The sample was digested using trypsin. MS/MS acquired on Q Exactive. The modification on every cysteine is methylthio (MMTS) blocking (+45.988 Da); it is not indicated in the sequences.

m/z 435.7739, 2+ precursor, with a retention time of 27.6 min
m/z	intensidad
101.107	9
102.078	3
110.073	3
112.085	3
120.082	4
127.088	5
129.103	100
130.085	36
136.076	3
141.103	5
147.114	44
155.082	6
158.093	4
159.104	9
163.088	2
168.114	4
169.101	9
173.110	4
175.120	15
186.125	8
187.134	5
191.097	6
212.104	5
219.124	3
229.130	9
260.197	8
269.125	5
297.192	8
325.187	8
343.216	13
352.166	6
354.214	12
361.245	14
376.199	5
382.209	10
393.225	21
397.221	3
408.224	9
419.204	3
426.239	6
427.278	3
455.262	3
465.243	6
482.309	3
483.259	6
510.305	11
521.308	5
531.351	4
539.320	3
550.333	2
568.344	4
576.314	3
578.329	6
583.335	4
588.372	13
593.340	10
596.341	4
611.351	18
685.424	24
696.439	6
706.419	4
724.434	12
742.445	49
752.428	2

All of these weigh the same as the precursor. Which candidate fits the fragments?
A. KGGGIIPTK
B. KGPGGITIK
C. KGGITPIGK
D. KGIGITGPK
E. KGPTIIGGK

Chosen: B (KGPGGITIK). Matched ions (b and y): 6 for A, 13 for B, 6 for C, 6 for D and 7 for E.

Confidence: confident
Assignments:
  147.11 y1
  260.20 y2
  361.25 y3
  531.35 y5
  588.37 y6
  685.42 y7
  343.22 y7²⁺
  742.45 y8
  186.13 b2
  397.22 b5
  510.31 b6
  611.35 b7
  724.43 b8
  129.10 y1-H2O
  130.09 y1-NH3
  168.11 b2-H2O
  593.34 b7-H2O
  706.42 b8-H2O
  101.11 a1
  482.31 a6
  696.44 a8
  127.09 int(GP-CO)
  155.08 int(GP)
  212.10 int(GPG)
  269.13 int(GPGG)
  325.19 int(PGGI)
  539.32 int(PGGITI)